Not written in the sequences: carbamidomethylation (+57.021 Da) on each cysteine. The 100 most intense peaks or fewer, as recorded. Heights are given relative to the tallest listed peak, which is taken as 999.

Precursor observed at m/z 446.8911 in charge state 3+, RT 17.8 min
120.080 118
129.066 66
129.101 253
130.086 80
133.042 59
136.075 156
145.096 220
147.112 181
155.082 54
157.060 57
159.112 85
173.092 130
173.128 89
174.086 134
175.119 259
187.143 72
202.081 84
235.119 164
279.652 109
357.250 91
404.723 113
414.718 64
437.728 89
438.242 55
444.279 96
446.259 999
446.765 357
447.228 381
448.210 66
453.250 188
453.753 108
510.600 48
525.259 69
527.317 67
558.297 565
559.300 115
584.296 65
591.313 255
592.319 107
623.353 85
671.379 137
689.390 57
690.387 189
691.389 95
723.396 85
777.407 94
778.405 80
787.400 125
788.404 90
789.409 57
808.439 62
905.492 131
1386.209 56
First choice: ATTCPHLPGQTR, 0.99
Theoretical neutral mass: 1337.6510 Da
Bonds covered: 6 of 11
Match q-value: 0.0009
Protein match: Cleavage and polyadenylation specificity factor subunit 4 (cpsf-4, Q7YTG9)
Fragment assignments:
133.04 → Imm-C(cam)
145.10 → a2
155.08 → b2-H2O
173.09 → b2
175.12 → y1
279.65 → y5²⁺
404.72 → y7²⁺
453.25 → y8²⁺
453.75 → y8²⁺ 13C
558.30 → y5
559.30 → y5 13C
671.38 → y6
808.44 → y7
905.49 → y8

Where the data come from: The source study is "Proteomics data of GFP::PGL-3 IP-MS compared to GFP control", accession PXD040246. Sample from Caenorhabditis elegans. Experimental condition: material: embryos; treatment: heat stress (26 °C); extract: GFP-Trap immunoprecipitation. The protease here was trypsin. Instrument: Orbitrap Exploris 480 (fragmentation by HCD).